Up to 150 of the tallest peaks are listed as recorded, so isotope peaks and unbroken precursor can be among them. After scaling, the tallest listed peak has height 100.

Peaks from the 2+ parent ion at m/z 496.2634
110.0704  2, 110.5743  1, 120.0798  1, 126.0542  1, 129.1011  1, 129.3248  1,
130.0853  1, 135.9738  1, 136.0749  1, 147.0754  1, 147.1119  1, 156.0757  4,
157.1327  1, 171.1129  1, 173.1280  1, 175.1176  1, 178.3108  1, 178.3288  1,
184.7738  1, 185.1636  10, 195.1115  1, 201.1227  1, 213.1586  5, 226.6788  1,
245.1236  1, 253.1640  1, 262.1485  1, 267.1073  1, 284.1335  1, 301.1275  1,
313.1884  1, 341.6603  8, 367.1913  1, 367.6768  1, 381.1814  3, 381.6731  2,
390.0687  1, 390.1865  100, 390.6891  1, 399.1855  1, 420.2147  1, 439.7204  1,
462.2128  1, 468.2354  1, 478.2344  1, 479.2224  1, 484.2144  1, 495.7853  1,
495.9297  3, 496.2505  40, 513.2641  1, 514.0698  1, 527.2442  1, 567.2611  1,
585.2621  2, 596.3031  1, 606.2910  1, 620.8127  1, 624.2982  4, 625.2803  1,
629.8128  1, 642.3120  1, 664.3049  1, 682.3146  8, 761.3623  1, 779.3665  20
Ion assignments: imm(H) (110.0704), y1 (156.0757), a2 (185.1636), int PP (195.1115), b2 (213.1586), y2-NH3 (267.1073), y2 (284.1335), y6++ (341.6603), y7-H2O++ (381.1814), y7-NH3++ (381.6731), y7++ (390.1865), y7++ M+1 (390.6891), int PTAE (399.1855), y8++ (439.7204), y4 (484.2144), int PTAEQ (527.2442), y5 (585.2621), int PPTAEQ (624.2982), y6-H2O (664.3049), y6 (682.3146), y7-H2O (761.3623), y7 (779.3665)
Shortlist:
- IVPPTAEQH [very high]
Modifications: none | Formula: C44H70N12O14 | Monoisotopic mass: 990.5134 Da | Mass error: -1.2 ppm | Backbone bonds with an ion: 7 of 8 | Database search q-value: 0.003 | Source protein: FGENESH: predicted gene_5.71 protein (FGENESH: predicted gene_5.71, A0A061APW2) | Protein positions: 56-64 | Order taken from the database: A6-E7

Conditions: Organisms in this study: Yarrowia lipolytica and Rhodotorula toruloides. The study tests whether lipid accumulation in nitrogen- or phosphorus-limited oleaginous yeasts comes from higher lipid biosynthetic flux or from less dilution by growth, using 13C-glucose tracing and quantitative proteomics in Rhodotorula toruloides and Yarrowia lipolytica. These runs are label-free, absolute-quantification proteomics of R. toruloides lysate spiked with the UPS2 standard and fractionated by reverse-phase HPLC. The sample: strain: IFO0880; material: cells; method: label-free data-dependent acquisition, Orbitrap Fusion Lumos. Enzymatic digestion was performed using trypsin. Method used for fragmentation: HCD.